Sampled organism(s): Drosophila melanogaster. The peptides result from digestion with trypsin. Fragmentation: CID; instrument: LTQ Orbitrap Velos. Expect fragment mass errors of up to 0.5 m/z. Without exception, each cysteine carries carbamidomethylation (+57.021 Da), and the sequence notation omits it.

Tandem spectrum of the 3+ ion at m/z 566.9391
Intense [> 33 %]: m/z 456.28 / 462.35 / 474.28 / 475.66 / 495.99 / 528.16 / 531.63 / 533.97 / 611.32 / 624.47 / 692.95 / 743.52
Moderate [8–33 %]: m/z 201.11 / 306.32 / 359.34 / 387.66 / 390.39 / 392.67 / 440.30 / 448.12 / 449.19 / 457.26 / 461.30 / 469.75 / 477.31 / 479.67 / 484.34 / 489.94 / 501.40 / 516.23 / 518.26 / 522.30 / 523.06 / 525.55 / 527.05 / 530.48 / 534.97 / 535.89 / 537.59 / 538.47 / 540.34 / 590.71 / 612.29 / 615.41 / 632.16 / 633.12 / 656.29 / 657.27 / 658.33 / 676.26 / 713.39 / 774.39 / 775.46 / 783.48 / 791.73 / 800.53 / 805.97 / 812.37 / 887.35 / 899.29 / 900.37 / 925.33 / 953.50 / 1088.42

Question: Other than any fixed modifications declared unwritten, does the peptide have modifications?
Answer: Negative.

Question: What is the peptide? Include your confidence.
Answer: VNTHCEALYHDIAR
Posterior probability: 0.99

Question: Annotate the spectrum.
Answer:
mz,ion
359.34,y3
462.35,y11+++
474.28,y4
495.99,y12+++
533.97,y13+++
611.32,y5
624.47,y10++
692.95,y11++
743.52,y12++
774.39,y6
775.46,y6 iso1
800.53,y13++
812.37,b7
887.35,y7
925.33,b8
1088.42,b9

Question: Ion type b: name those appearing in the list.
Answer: b7, b8 and b9.